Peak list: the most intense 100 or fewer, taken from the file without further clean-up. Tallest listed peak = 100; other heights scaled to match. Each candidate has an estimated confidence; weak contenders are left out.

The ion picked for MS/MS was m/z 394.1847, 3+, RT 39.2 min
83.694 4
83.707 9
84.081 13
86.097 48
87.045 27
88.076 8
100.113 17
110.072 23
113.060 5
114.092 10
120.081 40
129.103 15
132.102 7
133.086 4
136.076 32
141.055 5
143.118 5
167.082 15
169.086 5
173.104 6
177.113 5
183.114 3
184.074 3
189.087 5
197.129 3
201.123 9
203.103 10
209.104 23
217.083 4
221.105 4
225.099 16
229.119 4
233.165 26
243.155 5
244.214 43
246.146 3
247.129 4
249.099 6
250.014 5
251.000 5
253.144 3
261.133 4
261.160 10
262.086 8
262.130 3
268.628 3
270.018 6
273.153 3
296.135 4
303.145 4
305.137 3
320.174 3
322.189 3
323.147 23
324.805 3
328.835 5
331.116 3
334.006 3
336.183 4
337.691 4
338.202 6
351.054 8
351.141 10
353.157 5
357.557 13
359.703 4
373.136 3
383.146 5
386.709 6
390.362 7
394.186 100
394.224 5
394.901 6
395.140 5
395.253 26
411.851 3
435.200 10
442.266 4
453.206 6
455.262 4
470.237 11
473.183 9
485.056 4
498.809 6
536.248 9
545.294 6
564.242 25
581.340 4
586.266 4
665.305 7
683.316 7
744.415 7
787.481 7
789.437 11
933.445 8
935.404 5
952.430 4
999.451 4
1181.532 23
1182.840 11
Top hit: YRDEFSHQV, 99%
Modifications: none; Formula: C52H73N15O17; Theoretical neutral mass: 1179.5309 Da; Error: +1.2 ppm; Matched intensity: 28%; Cleavages seen: 5 of 8; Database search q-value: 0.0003; Protein: Transcription elongation factor SPT6 (SUPT6H, Q7KZ85); Location: 694-702; Species: Homo sapiens; Stretches of unproven order: Y1-R2, S6-H7, Q8-V9
What each peak is: 246.146 [y2], 470.237 [y4], 320.174 [b2], 435.200 [b3], 564.242 [b4], 935.404 [b7], 229.119 [y2-NH3], 453.206 [y4-NH3], 303.145 [b2-NH3], 536.248 [a4], 394.186 [parent^3+], 110.072 [imm(H)], 120.081 [imm(F)], 136.076 [imm(Y)]

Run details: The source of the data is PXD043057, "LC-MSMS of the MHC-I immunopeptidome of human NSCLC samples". Sample species: Homo sapiens. Recorded for this sample: material: lung tumor tissue; clinical group: non-small cell lung carcinoma; extract: MHC class I immunoprecipitation (W6/32), eluted peptides. The analysis was done without digesting the sample with a protease. Data acquired on orbitrap.